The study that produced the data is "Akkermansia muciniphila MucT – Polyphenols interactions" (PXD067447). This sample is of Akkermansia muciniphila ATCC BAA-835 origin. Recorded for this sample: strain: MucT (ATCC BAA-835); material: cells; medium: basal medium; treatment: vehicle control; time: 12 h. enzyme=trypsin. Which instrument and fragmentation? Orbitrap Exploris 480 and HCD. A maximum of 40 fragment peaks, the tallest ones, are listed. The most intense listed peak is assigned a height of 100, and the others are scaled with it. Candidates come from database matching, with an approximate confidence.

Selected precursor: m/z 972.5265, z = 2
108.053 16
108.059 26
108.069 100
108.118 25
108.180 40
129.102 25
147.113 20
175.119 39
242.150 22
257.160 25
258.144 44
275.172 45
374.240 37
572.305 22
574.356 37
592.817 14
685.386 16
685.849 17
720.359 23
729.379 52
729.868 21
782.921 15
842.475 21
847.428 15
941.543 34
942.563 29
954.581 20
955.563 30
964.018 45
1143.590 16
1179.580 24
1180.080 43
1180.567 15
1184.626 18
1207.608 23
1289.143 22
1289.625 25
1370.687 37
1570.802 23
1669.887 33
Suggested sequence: VASSRLDIVNEADSLVQK (almost certain)
Mods: none; Precursor error: +3.1 ppm; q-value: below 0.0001; Source protein: Uncharacterized protein (Amuc_0164, B2ULW4); Protein positions: 3-20; Protein's organism: Akkermansia muciniphila; Neutral mass: 1943.038 Da
Interpreted peaks:
- 147.113: y1
- 275.172: y2
- 374.240: y3
- 574.356: y5
- 258.144: b3
- 842.475: b8
- 941.543: b9
- 1184.626: b11
- 592.817: b11++
- 1370.687: b13
- 685.849: b13++
- 1570.802: b15
- 1669.887: b16
- 129.102: y1-H2O
- 257.160: y2-H2O
- 720.359: b14-H2O++
- 964.018: prec-NH3++